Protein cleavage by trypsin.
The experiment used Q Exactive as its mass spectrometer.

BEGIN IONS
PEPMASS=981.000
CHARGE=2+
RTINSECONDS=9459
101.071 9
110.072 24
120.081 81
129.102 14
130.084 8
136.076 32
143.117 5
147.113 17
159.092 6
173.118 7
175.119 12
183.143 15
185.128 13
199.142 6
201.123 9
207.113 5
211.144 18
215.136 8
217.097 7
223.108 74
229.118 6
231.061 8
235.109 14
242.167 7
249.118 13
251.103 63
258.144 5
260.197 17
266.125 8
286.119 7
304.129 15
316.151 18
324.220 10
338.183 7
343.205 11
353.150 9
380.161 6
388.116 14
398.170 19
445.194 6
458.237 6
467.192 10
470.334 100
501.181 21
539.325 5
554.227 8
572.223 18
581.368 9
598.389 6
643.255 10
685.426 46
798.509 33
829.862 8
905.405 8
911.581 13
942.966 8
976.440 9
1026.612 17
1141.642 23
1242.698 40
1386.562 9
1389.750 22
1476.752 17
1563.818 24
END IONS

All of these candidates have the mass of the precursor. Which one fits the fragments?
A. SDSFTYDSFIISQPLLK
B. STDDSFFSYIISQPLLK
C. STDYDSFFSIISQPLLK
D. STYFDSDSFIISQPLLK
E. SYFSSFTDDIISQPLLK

It is E, SYFSSFTDDIISQPLLK. Count the b and y ions that match: 7 for A, 7 for B, 7 for C, 7 for D and 14 for E.

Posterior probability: 99%
Labelled peaks: imm. Q 101.07, imm. F 120.08, y1-18 129.10, imm. Y 136.08, y1 147.11, int(IS) 201.12, int(FS-28) 207.11, int(PL) 211.14, int(FS-18) 217.10, a2 223.11, int(DI) 229.12, int(DD) 231.06, int(FS) 235.11, b2 251.10, y2 260.20, b3-18 380.16, b3 398.17, int(TDDI) 445.19, b4-18 467.19, y4 470.33, b5-18 554.23, y5-17 581.37, y5 598.39, y6 685.43, y7 798.51, y8 911.58, y9 1026.61, y10 1141.64, y11 1242.70, y12 1389.75, y14 1563.82